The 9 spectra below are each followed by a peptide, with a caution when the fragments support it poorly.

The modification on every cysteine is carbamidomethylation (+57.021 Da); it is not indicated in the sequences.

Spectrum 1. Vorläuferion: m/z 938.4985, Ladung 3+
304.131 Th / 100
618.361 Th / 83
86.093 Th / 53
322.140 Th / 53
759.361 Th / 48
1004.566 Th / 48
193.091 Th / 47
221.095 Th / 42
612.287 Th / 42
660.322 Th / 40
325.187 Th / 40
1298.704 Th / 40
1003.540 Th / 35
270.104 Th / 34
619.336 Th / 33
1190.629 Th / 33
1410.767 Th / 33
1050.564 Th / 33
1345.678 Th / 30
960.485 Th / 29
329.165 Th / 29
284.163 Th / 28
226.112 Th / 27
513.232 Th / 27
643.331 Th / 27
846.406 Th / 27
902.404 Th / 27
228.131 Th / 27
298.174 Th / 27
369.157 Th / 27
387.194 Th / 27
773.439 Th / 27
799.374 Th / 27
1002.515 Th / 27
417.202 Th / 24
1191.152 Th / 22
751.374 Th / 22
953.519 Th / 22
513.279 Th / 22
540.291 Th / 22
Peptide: unassigned

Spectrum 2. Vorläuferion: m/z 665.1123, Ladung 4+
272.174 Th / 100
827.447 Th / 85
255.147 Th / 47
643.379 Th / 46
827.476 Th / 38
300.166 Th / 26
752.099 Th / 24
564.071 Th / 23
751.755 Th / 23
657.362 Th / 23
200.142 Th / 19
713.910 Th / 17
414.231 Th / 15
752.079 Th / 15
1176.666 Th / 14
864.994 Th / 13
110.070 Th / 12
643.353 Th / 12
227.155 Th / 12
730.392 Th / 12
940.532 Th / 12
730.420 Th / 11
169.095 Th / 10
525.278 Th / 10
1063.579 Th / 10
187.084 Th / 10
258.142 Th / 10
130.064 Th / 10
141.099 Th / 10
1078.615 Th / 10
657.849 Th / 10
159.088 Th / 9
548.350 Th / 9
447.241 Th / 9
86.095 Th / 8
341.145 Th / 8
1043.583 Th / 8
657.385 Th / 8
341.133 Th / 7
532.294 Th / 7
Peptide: unknown

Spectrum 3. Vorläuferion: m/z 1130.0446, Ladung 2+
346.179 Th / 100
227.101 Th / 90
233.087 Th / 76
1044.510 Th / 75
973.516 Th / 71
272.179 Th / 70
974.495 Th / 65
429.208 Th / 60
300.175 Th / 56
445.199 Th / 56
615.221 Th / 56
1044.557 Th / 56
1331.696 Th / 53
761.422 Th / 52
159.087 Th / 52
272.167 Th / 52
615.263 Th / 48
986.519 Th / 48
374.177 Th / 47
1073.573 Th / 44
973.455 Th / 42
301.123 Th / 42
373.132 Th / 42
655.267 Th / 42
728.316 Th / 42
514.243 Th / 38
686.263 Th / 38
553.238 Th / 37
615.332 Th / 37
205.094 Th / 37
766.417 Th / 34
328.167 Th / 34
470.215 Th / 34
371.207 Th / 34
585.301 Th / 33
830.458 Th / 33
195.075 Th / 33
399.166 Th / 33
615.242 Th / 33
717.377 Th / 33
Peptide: WLEENPEFAVAPDWTDIVK
Reliability: uncertain, 60%
Peak assignments: 272.18 (a_2), 300.18 (b_2), 374.18 (int. PEF), 429.21 (b_3), 655.27 (b_5-NH3), 761.42 (y_6), 973.52 (y_8), 1044.56 (y_9)

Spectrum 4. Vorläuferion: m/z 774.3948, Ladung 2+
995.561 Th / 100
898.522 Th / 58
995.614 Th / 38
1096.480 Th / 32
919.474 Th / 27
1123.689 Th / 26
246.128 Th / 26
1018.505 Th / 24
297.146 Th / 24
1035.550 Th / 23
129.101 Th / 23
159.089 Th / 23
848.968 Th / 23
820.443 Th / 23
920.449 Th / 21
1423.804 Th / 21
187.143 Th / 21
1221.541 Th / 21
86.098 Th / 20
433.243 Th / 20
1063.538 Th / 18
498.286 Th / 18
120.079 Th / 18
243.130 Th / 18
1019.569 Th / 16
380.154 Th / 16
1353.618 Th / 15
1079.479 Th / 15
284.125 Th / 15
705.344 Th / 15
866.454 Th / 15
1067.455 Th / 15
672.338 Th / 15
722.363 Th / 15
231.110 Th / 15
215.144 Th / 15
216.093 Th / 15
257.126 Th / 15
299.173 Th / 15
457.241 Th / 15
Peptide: unassigned

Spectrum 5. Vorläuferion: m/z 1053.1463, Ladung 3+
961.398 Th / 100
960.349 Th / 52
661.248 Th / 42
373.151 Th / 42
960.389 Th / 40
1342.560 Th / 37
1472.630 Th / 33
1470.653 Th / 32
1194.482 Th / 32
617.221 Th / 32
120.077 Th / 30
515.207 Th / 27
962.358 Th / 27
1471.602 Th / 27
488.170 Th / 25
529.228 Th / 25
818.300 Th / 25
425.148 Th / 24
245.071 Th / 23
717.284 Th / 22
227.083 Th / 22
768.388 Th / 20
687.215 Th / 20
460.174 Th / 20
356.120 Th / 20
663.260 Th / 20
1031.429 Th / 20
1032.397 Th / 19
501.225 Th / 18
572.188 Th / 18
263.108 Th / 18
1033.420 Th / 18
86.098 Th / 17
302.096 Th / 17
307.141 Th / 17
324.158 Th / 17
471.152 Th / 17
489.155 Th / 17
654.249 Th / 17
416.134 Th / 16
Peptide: unknown

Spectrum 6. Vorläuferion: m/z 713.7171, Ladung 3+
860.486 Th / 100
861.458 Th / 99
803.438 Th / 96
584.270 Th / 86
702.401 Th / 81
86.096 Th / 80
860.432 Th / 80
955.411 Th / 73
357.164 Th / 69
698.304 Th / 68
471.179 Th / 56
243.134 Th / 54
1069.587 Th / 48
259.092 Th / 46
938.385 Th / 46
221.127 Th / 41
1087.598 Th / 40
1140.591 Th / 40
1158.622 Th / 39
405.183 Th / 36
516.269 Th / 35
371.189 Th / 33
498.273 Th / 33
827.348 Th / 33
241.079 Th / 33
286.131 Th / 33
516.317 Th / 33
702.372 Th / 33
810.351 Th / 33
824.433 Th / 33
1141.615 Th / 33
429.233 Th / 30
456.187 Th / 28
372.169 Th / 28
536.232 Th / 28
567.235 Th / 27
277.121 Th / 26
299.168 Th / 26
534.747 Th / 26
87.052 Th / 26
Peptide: no reliable match

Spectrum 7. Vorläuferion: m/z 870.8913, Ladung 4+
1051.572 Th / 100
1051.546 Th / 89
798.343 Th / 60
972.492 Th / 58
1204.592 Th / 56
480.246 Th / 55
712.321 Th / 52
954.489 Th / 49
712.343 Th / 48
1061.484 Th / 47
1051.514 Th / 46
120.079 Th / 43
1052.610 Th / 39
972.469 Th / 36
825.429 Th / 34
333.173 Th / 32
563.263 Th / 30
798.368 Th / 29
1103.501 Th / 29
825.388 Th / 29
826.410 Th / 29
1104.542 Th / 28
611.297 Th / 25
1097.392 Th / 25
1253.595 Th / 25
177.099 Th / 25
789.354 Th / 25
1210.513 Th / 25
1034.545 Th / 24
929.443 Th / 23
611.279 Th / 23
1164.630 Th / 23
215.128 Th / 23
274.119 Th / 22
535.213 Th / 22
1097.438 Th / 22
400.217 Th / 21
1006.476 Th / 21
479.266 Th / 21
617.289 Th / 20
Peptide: not identified

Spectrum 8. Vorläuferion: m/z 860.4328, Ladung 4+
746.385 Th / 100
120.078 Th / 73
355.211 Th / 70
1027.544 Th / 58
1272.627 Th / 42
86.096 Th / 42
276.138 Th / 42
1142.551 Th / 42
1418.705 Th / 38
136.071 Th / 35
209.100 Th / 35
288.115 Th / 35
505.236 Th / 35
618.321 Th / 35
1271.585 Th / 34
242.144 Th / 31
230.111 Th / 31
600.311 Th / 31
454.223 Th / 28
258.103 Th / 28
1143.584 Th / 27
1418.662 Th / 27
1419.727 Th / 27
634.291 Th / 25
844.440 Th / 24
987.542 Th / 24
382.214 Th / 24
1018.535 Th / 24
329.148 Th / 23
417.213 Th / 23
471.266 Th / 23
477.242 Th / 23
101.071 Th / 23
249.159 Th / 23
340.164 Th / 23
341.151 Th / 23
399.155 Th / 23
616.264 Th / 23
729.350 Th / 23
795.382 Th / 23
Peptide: unknown

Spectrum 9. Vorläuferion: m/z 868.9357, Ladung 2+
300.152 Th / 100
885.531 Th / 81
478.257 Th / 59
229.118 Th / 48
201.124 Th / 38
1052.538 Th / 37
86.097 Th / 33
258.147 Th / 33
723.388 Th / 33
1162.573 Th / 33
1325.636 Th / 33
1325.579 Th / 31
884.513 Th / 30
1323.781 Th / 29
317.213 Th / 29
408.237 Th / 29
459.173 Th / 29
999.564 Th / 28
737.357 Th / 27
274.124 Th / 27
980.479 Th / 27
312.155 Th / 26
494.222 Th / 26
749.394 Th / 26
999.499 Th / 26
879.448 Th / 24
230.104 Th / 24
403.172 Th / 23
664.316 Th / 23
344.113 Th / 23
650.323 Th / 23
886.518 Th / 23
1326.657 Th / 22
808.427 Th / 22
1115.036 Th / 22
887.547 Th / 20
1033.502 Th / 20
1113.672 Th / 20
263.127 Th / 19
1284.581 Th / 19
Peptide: unknown

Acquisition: In terms of species, the sample is from Homo sapiens. Tryptic peptides from 4 µg cell lysate, injected onto 2 m monolithic silica C18 capillary column (100 µm i.d.), 8 h gradient at 500 nL/min, TripleTOF 5600. Cleavage enzyme: trypsin. Run on TripleTOF 5600.